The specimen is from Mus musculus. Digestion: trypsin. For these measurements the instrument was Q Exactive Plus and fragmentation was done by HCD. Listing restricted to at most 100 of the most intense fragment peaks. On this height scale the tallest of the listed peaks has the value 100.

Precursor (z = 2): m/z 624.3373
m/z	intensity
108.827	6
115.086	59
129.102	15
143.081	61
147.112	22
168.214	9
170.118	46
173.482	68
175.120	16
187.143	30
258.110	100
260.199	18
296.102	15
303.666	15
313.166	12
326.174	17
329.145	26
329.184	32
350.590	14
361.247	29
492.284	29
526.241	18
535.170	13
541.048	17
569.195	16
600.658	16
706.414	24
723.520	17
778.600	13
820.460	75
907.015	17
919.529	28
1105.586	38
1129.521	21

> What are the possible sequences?
AADAVNK[hydroxyisobutyryl]MTIK (high, 90%)

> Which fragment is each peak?
147.112 y_1 | 260.199 y_2 | 361.247 y_3 | 492.284 y_4 | 706.414 y_5 | 820.460 y_6 | 919.529 y_7 | 1105.586 y_9 | 143.081 b_2 | 258.110 b_3 | 329.145 b_4 | 129.102 y_1-H2O | 115.086 a_2 | 329.184 int(NK[hydroxyisobutyryl])

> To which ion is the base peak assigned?
What appears at m/z 258.110 is b_3, namely the first 3 residues (AAD), charge 1+.